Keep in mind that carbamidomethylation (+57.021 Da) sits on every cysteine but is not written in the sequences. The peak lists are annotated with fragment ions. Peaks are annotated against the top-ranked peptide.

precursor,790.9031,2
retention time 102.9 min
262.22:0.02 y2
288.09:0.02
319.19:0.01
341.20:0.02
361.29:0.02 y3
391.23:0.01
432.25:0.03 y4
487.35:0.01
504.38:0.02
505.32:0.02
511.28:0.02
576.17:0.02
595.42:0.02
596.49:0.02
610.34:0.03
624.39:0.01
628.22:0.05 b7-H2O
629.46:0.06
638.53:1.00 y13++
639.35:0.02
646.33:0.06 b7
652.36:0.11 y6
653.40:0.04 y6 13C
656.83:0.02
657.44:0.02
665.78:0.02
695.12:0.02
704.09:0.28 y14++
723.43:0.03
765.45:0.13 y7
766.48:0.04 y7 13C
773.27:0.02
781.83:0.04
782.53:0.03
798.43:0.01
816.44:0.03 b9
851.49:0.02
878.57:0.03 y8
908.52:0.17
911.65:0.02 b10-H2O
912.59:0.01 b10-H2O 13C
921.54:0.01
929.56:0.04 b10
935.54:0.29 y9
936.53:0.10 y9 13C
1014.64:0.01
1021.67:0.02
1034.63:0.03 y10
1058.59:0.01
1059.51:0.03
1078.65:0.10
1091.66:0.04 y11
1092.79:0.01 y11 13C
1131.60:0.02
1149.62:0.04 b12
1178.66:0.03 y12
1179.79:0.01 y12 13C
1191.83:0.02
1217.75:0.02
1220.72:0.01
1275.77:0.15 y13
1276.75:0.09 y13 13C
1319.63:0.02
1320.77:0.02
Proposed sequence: SSMPSGVGILGYAVDK
Probability: 99%
Alternative assignments: nothing close
Calculated monoisotopic mass: 1579.7916 Da
Precursor error: +0.0 ppm
Precursor neutral mass: 1579.792 Da

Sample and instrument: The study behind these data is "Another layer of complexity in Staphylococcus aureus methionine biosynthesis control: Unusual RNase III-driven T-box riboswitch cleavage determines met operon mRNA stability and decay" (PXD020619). The sample analysed here came from Staphylococcus aureus subsp. aureus str. Newman. Protein cleavage by trypsin. Fragmentation was carried out by CID. MS2 resolution: low (0.5 m/z tolerance).